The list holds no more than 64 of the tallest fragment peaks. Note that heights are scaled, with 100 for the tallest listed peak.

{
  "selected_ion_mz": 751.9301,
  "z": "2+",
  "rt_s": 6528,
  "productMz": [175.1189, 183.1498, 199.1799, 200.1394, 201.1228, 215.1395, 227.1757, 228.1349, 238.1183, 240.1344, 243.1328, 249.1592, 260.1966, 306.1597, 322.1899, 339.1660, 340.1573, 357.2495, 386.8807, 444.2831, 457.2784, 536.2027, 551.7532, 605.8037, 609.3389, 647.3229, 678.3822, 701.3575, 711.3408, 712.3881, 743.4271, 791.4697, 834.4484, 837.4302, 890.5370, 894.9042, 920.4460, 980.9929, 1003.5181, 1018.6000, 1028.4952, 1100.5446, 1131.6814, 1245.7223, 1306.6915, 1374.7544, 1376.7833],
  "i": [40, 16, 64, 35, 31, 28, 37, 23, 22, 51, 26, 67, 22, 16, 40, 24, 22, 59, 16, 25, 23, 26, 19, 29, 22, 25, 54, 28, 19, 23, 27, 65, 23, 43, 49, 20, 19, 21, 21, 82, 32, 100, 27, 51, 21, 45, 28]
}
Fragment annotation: 260.1966 = y(2) | 357.2495 = y(3) | 444.2831 = y(4) | 678.3822 = y(6) | 791.4697 = y(7) | 890.5370 = y(8) | 1018.6000 = y(9) | 1131.6814 = y(10) | 1245.7223 = y(11) | 1374.7544 = y(12) | 240.1344 = b(2)-H2O | 743.4271 = prec-NH3^2+
Call: KENIQVLFSSPLK, probability 0.99
Modified residues: none
Precursor mass error: -3.2 ppm
Bond coverage: 10 of 12
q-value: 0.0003
Protein: Phosphoglycerate mutase (pgmA, O67797)
Residues: 45-57
Species: Aquifex aeolicus
Observed mass: 1501.846 Da
Apparently also in the isolation window: ALHISSPQNPTGTLYSPETLK, 3+, precursor 752.06. Ions: 322.1899 = b(3) | 609.3389 = b(6) | 834.4484 = b(8) | 1306.6915 = y(12)

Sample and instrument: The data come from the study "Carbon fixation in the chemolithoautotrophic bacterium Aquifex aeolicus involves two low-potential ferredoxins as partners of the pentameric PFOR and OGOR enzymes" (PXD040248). Species: Aquifex aeolicus. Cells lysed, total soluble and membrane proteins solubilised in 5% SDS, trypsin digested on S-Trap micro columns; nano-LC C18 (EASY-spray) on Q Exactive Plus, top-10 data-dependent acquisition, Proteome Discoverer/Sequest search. Sample conditions: strain: VF5; material: cells; medium: SME mineral medium with thiosulfate under H2/CO2; time: late exponential phase; extract: total protein extract (5% SDS), S-Trap digestion. The protease used was trypsin. Fragmentation was done with HCD.